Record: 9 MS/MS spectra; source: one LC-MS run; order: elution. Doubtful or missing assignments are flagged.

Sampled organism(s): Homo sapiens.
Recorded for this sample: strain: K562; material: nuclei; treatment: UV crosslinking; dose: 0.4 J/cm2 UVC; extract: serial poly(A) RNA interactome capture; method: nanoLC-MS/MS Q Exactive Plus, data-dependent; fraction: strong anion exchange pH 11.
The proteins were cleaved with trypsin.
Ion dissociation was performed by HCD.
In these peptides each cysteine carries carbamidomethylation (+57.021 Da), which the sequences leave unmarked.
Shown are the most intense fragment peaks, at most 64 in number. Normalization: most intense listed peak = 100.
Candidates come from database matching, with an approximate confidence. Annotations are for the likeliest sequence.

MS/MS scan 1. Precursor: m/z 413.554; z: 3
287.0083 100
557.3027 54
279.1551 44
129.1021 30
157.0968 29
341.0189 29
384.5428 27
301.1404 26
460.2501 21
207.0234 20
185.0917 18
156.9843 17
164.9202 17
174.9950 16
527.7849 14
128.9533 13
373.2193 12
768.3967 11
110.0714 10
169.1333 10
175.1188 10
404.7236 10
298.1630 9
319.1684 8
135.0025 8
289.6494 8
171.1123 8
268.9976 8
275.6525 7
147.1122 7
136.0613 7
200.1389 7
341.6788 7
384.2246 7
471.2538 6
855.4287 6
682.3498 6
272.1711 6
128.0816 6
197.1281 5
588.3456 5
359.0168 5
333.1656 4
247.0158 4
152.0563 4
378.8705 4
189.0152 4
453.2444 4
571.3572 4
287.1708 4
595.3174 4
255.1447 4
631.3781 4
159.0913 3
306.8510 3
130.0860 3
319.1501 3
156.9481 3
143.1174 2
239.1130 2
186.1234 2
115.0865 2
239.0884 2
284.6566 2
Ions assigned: 175.1188 y1+ +R, 272.1711 y2+ +P, 373.2193 y3+ +T, 460.2501 y4+ +S, 557.3027 y5+ +P, 279.1551 y5++, 768.3967 y7+ +PN, 855.4287 y8+ +S, 527.7849 y10++ +AK, 384.5428 y11+++ +P, 185.0917 b2+ +SP, 384.2246 b4+ +AK, 471.2538 b5+ +S, 284.6566 b6++ +P, 682.3498 b7+ +N, 341.6788 b7++, 255.1447 y2-NH3+, 453.2444 b5-H2O+, 275.6525 b6-H2O++, 333.1656 b7-NH3++, 157.0968 a2+, 287.1708 AKS internal, 595.3174 PAKSPN internal
Matches:
  SPAKSPNPSTPR, 99%

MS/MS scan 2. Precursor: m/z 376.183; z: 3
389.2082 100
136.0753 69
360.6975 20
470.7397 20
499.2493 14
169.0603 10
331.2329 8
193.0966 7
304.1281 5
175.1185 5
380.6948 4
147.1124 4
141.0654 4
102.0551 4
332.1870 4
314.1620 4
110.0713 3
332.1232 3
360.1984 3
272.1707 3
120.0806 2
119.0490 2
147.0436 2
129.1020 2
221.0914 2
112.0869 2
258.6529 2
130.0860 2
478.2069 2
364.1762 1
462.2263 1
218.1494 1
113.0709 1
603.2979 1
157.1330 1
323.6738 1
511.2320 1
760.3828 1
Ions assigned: 175.1185 y1+ +R, 360.1984 y3+ +GQ, 258.6529 y4++ +R, 332.1870 y5++ +F, 360.6975 y6++ +G, 389.2082 y7++ +G, 470.7397 y8++ +Y, 314.1620 y8+++, 499.2493 y9++ +G, 323.6738 y5-NH3++, 760.3828 y7-NH3+, 380.6948 y7-NH3++, 462.2263 y8-NH3++, 169.0603 b2-H2O+, 332.1232 b3-H2O+, 102.0551 a1+, 193.0966 GY-CO internal, 221.0914 GY internal, 112.0869 imm(R-NH3), 120.0806 imm(F), 136.0753 imm(Y)
Matches:
  EGYGGFRGQR, 99%

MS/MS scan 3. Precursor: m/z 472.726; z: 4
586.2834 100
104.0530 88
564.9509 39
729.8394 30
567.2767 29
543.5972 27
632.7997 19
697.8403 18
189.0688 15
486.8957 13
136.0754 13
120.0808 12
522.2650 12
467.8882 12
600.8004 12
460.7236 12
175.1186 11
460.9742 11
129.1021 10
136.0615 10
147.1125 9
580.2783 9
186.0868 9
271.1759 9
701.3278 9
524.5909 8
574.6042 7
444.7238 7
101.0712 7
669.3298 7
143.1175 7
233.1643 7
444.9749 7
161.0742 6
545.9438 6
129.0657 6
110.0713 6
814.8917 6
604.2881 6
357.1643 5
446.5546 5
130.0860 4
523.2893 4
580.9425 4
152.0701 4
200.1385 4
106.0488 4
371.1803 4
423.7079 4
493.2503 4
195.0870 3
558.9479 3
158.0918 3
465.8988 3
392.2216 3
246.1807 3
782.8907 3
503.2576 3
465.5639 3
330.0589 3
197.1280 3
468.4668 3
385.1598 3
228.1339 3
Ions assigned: 175.1186 y1+ +R, 604.2881 y10++, 632.7997 y11++ +G, 701.3278 y12++ +H, 467.8882 y12+++, 729.8394 y13++ +G, 486.8957 y13+++, 524.5909 y14+++ +L, 814.8917 y15++ +G, 543.5972 y15+++, 567.2767 y16+++ +A, 586.2834 y17+++ +G, 189.0688 b2+ +MG, 158.0918 y1-NH3+, 600.8004 y11-CH4SO++, 669.3298 y12-CH4SO++, 697.8403 y13-CH4SO++, 782.8907 y15-CH4SO++, 161.0742 a2+, 468.4668 precursor-NH3++++, 101.0712 GA-CO internal, 129.0657 GA internal, 186.0868 GAG internal, 195.0870 GH internal, 228.1339 GLG internal, 104.0530 imm(M), 110.0713 imm(H)
Matches:
  MGAGLGHGM[+15.9949]DRVGSEIER, 99%

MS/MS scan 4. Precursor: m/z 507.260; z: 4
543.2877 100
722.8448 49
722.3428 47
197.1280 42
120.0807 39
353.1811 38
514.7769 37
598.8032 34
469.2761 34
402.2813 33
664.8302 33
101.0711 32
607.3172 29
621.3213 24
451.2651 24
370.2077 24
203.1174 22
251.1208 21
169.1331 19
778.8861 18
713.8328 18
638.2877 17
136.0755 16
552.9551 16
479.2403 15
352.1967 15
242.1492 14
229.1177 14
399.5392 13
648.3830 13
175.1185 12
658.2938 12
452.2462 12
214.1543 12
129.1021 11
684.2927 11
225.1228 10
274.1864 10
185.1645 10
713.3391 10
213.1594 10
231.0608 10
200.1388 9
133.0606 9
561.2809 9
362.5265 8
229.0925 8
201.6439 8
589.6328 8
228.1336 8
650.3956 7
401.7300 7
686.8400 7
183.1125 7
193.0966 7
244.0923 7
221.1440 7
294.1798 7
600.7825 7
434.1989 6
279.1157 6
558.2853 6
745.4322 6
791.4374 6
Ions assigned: 402.2813 y3+ +VRK, 201.6439 y3++, 401.7300 y6++ +RED, 514.7769 y8++ +PE, 543.2877 y9++ +G, 362.5265 y9+++, 607.3172 y10++ +Q, 664.8302 y11++ +D, 722.3428 y12++ +D, 778.8861 y13++ +L, 242.1492 b2+ +QL, 370.2077 b3+ +Q, 469.2761 b4+ +V, 129.1021 y1-H2O+, 598.8032 y10-NH3++, 713.3391 y12-H2O++, 713.8328 y12-NH3++, 225.1228 b2-NH3+, 352.1967 b3-H2O+, 353.1811 b3-NH3+, 451.2651 b4-H2O+, 452.2462 b4-NH3+, 101.0711 a1+, 214.1543 a2+, 185.1645 VL-CO internal, 200.1388 QV-CO internal, 213.1594 VL internal, 228.1336 QV internal, 229.1177 LD internal, 231.0608 DD internal, 244.0923 DQ internal, 722.8448 y12++ isotope
Matches:
  QLQVLDDQGPEREDVRK isolated at M+1, 90%

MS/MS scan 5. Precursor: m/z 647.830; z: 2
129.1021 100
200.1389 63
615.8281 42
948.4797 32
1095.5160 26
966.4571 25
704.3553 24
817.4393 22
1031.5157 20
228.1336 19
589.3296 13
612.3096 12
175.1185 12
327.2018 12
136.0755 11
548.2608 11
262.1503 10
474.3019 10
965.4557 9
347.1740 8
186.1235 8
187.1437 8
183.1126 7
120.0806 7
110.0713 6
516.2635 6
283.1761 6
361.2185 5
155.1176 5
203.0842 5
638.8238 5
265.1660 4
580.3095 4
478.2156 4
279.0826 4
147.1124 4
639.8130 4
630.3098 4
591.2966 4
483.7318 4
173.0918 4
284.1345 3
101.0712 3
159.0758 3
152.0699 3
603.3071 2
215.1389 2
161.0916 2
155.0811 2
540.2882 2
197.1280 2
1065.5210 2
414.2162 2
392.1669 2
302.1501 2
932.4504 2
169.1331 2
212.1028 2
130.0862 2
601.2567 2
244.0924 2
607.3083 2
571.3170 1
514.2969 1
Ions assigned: 175.1185 y1+ +R, 262.1503 y2+ +S, 361.2185 y3+ +V, 474.3019 y4+ +I, 589.3296 y5+ +D, 704.3553 y6+ +D, 817.4393 y7+ +L, 948.4797 y8+ +M, 1095.5160 y9+ +M[+15.9949], 548.2608 y9++, 612.3096 y10++ +K, 200.1389 b2+ +AK, 347.1740 b3+ +M[+15.9949], 478.2156 b4+ +M, 591.2966 b5+ +L, 571.3170 y5-H2O+, 1031.5157 y9-CH4SO+, 516.2635 y9-CH4SO++, 580.3095 y10-CH4SO++, 603.3071 y10-H2O++, 183.1126 b2-NH3+, 283.1761 b3-CH4SO+, 414.2162 b4-CH4SO+, 615.8281 precursor-CH4SO++, 638.8238 precursor-H2O++, 279.0826 M[+15.9949]M internal, 392.1669 M[+15.9949]ML internal
Matches:
  AKM[+15.9949]MLDDIVSR, 99%

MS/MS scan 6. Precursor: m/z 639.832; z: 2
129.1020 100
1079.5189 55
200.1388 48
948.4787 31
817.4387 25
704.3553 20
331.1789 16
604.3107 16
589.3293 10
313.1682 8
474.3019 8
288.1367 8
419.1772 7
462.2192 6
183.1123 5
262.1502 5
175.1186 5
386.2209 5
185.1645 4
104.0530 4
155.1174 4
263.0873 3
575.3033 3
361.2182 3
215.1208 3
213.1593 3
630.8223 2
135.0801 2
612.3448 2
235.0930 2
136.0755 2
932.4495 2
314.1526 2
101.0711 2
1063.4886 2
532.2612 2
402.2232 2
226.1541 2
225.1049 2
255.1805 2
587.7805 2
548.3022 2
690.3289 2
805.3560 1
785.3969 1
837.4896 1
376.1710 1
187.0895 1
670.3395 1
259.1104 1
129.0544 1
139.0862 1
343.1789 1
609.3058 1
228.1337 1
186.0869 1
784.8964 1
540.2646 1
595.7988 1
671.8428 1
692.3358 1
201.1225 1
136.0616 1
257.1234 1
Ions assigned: 175.1186 y1+ +R, 262.1502 y2+ +S, 361.2182 y3+ +V, 474.3019 y4+ +I, 589.3293 y5+ +D, 704.3553 y6+ +D, 817.4387 y7+ +L, 948.4787 y8+ +M, 1079.5189 y9+ +M, 540.2646 y9++, 604.3107 y10++ +K, 200.1388 b2+ +AK, 331.1789 b3+ +M, 462.2192 b4+ +M, 575.3033 b5+ +L, 690.3289 b6+ +D, 805.3560 b7+ +D, 595.7988 y10-NH3++, 183.1123 b2-NH3+, 313.1682 b3-H2O+, 314.1526 b3-NH3+, 630.8223 precursor-H2O++, 185.1645 IV-CO internal, 213.1593 IV internal, 235.0930 MM-CO internal, 263.0873 MM internal, 376.1710 MML internal, 104.0530 imm(M)
Matches:
  AKMMLDDIVSR, 99%

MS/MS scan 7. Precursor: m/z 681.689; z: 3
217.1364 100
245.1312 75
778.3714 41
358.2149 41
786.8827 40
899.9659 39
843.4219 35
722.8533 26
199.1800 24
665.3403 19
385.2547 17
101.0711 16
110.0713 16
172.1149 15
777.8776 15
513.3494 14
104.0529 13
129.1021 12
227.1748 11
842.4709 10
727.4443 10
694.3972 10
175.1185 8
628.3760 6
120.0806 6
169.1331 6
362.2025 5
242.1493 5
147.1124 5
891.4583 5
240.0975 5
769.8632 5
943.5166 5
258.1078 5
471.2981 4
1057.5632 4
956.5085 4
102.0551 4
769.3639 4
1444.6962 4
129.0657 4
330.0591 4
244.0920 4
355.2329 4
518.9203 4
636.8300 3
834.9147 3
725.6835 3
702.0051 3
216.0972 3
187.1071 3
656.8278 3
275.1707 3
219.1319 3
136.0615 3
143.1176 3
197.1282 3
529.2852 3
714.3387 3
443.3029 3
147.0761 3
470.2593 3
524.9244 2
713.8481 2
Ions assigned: 175.1185 y1+ +R, 385.2547 y3+ +PL, 513.3494 y4+ +K, 628.3760 y5+ +D, 727.4443 y6+ +V, 842.4709 y7+ +N[+0.9840], 943.5166 y8+ +T, 1057.5632 y9+ +N, 529.2852 y9++, 636.8300 y11++ +SQ, 665.3403 y12++ +G, 1444.6962 y13+ +D, 722.8533 y13++, 786.8827 y14++ +Q, 843.4219 y15++ +I, 899.9659 y16++ +L, 956.5085 y17++ +I, 245.1312 b2+ +MI, 358.2149 b3+ +L, 471.2981 b4+ +I, 656.8278 y12-NH3++, 713.8481 y13-H2O++, 714.3387 y13-NH3++, 777.8776 y14-H2O++, 778.3714 y14-NH3++, 834.9147 y15-NH3++, 891.4583 y16-NH3++, 217.1364 a2+, 443.3029 a4+, 199.1800 IL-CO internal, 216.0972 SQ internal, 227.1748 IL internal, 242.1493 IQ internal, 244.0920 QD internal, 355.2329 LIQ internal, 470.2593 LIQD internal, 101.0711 imm(Q), 104.0529 imm(M)
Matches:
  MILIQDGSQNTN[+0.9840]VDKPLR, 99%

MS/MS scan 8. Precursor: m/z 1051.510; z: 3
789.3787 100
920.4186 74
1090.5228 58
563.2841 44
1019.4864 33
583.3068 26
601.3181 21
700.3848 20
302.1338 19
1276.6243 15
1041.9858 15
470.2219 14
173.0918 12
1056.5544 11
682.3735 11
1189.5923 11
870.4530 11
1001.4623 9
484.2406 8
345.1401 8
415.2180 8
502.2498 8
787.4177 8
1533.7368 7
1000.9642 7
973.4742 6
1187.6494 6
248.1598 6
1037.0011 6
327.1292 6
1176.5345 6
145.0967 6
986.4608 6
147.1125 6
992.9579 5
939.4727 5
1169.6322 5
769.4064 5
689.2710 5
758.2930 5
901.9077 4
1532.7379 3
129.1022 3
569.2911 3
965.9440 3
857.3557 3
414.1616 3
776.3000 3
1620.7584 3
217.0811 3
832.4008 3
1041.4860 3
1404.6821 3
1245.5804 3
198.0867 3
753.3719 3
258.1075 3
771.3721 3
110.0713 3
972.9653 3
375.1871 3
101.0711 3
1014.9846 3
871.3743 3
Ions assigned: 147.1125 y1+ +K, 248.1598 y2+ +T, 563.2841 y5+ +PSM, 789.3787 y7+ +PE, 920.4186 y8+ +M, 1019.4864 y9+ +V, 1090.5228 y10+ +A, 1189.5923 y11+ +V, 1276.6243 y12+ +S, 1404.6821 y13+ +Q, 1533.7368 y14+ +E, 1620.7584 y15+ +S, 173.0918 b2+ +TA, 302.1338 b3+ +E, 415.2180 b4+ +L, 502.2498 b5+ +S, 601.3181 b6+ +V, 700.3848 b7+ +V, 787.4177 b8+ +S, 1187.6494 b12+, 129.1022 y1-H2O+, 771.3721 y7-H2O+, 484.2406 b5-H2O+, 583.3068 b6-H2O+, 682.3735 b7-H2O+, 769.4064 b8-H2O+, 870.4530 b9-H2O+, 1056.5544 b11-H2O+, 1169.6322 b12-H2O+, 145.0967 a2+, 217.0811 SE internal, 258.1075 EQ internal, 327.1292 SEQ-H2O internal, 345.1401 SEQ internal, 375.1871 VSTS internal, 101.0711 imm(Q)
Matches:
  TAELSVVSTSVISEQ[+0.9840]SEQSVAVMPEPSMTK, 80%
  TAELSVVSTSVISEQSEQSVAVMPEPSMTK isolated at M+1, 15%
The extra dalton could be deamidation or an isotope peak.

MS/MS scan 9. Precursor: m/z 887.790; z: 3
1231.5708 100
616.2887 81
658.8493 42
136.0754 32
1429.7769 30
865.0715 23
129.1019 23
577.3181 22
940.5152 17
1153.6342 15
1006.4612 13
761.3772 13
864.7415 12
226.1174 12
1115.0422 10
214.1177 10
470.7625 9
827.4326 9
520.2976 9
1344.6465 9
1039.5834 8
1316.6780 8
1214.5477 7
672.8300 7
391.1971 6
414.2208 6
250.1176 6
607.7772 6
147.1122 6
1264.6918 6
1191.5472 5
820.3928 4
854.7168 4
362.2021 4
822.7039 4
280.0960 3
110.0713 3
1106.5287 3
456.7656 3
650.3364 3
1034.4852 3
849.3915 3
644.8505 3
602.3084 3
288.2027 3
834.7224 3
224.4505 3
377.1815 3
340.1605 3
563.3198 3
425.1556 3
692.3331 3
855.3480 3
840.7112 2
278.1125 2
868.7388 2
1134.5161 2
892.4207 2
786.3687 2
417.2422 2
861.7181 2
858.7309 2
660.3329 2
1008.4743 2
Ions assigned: 288.2027 y2+ +LR, 417.2422 y3+ +E, 660.3329 y5+ +QD, 761.3772 y6+ +T, 892.4207 y7+ +M, 1006.4612 y8+ +N, 1134.5161 y9+ +Q, 1231.5708 y10+ +P, 616.2887 y10++, 1344.6465 y11+ +L, 672.8300 y11++, 827.4326 b8+, 414.2208 b8++, 940.5152 b9+ +I, 470.7625 b9++, 1039.5834 b10+ +V, 520.2976 b10++, 1153.6342 b11+ +N, 577.3181 b11++, 1316.6780 b12+ +Y, 658.8493 b12++, 1429.7769 b13+ +L, 1214.5477 y10-NH3+, 607.7772 y10-NH3++, 650.3364 b12-NH3++, 214.1177 VN internal, 226.1174 PQ internal, 250.1176 NY-CO internal, 278.1125 NY internal, 340.1605 PQN internal, 377.1815 VNY internal, 391.1971 NYL internal, 136.0754 imm(Y)
Matches:
  GDIGRTNLIVNYLPQNMTQDELR isolated at M+1, 90%